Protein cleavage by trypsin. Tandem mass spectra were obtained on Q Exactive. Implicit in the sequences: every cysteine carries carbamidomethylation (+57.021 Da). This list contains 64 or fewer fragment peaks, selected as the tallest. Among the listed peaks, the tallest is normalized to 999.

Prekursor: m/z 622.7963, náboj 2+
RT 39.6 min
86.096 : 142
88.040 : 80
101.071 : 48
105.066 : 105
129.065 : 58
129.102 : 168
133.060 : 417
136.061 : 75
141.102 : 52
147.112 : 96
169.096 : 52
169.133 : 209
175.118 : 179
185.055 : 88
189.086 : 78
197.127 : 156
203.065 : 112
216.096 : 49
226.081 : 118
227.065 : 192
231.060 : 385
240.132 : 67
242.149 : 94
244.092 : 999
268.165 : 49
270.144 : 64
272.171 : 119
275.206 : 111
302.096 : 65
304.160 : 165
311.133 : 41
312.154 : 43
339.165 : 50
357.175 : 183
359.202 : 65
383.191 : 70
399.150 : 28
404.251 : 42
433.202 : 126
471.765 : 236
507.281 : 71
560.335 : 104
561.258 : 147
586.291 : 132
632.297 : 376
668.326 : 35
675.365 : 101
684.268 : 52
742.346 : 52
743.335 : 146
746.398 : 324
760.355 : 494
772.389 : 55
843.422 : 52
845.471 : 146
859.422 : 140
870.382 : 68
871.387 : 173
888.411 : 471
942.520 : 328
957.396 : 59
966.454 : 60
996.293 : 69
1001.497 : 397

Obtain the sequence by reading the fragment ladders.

Precursor record: m/z 622.7963 | charge 2+ | neutral mass 1243.578 Da.

The y series is read from the C-terminus and starts from water plus a proton (19.018):
y1 175.118: +156.100 = R
y2 304.160: +129.042 = E
y3 433.202: +129.042 = E
y4 561.258: +128.056 = Q
y5 632.297: +71.039 = A
y6 760.355: +128.058 = Q
y7 888.411: +128.056 = Q
y8 1001.497: +113.086 = L/I
From the final y ion to the whole peptide (MH+): 243.09 = a gap that could be D + Q, or E + N, or G + W

b series read N-terminus first; origin at a proton (1.007):
b2 244.092: +243.085 = a gap that could be D + Q, or E + N, or G + W
b3 357.175: +113.083 = L/I

Reading, N- to C-terminus: [gap 243.085]LQQAQEER (unresolved stretches are given as masses). L stands for leucine or isoleucine, which have the same mass.

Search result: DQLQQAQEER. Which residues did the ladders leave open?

Gap 243.085 -> DQ (243.086)
Peptide mass: 1243.579 Da (calculated).

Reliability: confident
Fragment matches: {"y1": 175.118, "y2": 304.160, "y3": 433.202, "y4": 561.258, "y5": 632.297, "y6": 760.355, "y7": 888.411, "y8": 1001.497, "b2": 244.092, "b3": 357.175, "y6-H2O": 742.346, "y6-NH3": 743.335, "y7-NH3": 871.387, "b2-H2O": 226.081, "b2-NH3": 227.065, "b3-H2O": 339.165, "a1": 88.040, "a2": 216.096, "internal QL": 242.149, "immonium L/I": 86.096, "immonium Q": 101.071}
Looks chimeric with: DDAPVADGVEKK (2+, m/z 622.31): y1 147.112, b2 231.060, y2 275.206, b3 302.096, b4 399.150, y3 404.251, y5 560.335, y6 675.365, y7 746.398, y8 845.471, y9 942.520